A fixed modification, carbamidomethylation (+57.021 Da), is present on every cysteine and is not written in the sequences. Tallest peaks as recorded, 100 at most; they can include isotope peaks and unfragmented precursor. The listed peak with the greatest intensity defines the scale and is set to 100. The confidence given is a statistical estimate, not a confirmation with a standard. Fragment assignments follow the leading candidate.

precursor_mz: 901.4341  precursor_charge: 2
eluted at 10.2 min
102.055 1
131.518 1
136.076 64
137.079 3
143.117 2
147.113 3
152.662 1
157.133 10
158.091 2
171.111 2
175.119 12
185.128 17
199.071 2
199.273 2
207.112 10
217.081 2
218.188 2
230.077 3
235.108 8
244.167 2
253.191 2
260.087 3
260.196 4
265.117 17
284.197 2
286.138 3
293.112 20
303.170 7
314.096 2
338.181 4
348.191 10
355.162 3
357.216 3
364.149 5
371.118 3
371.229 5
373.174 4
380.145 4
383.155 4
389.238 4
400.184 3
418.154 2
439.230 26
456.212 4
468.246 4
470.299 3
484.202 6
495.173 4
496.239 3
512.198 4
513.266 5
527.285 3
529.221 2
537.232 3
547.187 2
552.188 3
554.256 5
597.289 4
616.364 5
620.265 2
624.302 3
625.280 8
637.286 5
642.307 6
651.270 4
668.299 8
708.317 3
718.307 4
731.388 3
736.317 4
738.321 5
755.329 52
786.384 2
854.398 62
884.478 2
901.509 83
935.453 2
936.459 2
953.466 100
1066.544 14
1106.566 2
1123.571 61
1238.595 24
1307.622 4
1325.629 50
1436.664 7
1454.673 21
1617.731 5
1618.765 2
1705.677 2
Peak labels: 175.119 is y1 +R; 338.181 is y2 +Y; 439.230 is y3 +T; 554.256 is y4 +D; 668.299 is y5 +N; 755.329 is y6 +S; 854.398 is y7 +V; 953.466 is y8 +V; 1066.544 is y9 +I; 1123.571 is y10 +G; 1238.595 is y11 +D; 1325.629 is y12 +S; 1454.673 is y13 +E; 1617.731 is y14 +Y; 185.128 is b2 +LA; 348.191 is b3 +Y; 736.317 is b7; 158.091 is y1-NH3; 537.232 is y4-NH3; 651.270 is y5-NH3; 935.453 is y8-H2O; 1307.622 is y12-H2O; 1436.664 is y13-H2O; 718.307 is b7-H2O; 157.133 is a2; 708.317 is a7; 143.117 is int(GI-CO); 171.111 is int(GI); 199.071 is int(ES-H2O); 207.112 is int(AY-CO); 217.081 is int(ES); 230.077 is int(ND); 235.108 is int(AY); 260.087 is int(SDG); 265.117 is int(TY); 286.138 is int(DGI); 293.112 is int(YE); 364.149 is int(AYE); 373.174 is int(SDGI); 380.145 is int(YES); 418.154 is int(SNDT); 495.173 is int(YESD); 102.055 is imm. E; 136.076 is imm. Y; 137.079 is imm. Y isotope; 936.459 is y8-H2O isotope
Matches:
1. LAYESDGIVVSNDTYR - very high, 99%
Modifications: none | Molecular formula: C78H120N20O29 | Monoisotopic mass: 1800.8530 Da | Precursor mass error: +0.4 ppm | Matched intensity: 75% | Backbone bonds with an ion: 14 of 15 | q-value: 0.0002

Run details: Digestion protease: trypsin. Recorded on Orbitrap Fusion Lumos.